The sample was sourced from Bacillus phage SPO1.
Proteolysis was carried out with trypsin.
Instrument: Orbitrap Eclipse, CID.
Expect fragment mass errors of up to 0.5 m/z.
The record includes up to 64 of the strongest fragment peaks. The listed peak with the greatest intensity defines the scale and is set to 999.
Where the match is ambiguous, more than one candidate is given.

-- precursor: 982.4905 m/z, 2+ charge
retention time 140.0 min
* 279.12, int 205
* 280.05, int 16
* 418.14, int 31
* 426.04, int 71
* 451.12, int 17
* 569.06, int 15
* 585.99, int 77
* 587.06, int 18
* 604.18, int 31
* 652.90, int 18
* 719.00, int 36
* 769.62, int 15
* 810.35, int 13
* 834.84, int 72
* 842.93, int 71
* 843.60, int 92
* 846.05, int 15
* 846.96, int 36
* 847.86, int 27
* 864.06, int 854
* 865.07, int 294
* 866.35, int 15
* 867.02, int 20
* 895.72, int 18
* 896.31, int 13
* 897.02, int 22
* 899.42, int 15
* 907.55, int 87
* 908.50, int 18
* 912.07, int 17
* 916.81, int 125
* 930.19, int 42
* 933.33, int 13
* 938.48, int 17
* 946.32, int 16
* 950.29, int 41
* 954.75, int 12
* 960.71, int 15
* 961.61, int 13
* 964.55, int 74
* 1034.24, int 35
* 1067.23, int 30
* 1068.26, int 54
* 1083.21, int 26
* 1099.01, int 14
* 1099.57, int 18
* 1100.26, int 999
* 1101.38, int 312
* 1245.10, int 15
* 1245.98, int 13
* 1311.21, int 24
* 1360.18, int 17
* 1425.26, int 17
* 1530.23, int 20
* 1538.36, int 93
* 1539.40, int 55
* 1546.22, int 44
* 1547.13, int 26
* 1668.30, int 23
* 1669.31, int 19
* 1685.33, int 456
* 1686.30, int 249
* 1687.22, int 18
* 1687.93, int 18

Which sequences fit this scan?
[+304.2071]-IGEDPNGIPNNLM[+15.9949]PY
Confidence: 0.99

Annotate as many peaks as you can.
y2 279.12
y3 426.04
y7 864.06
y9 1034.24
y14 1546.22
b1 418.14
b3 604.18
b4 719.00
b6 930.19
b8 1100.26
b10 1311.21
b12 1538.36
y7-NH3 846.96
b3-H2O 585.99
b8-NH3 1083.21
b3-H2O iso1 587.06
y7 iso1 865.07
b8 iso1 1101.38
b12 iso1 1539.40
y14 iso1 1547.13

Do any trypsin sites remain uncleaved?
It has none.

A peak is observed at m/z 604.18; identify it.
The annotation at m/z 604.18 is b3, which stands for the first 3 residues (IGE), charge 1+.

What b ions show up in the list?
b1, b3, b4, b6, b8, b10 and b12.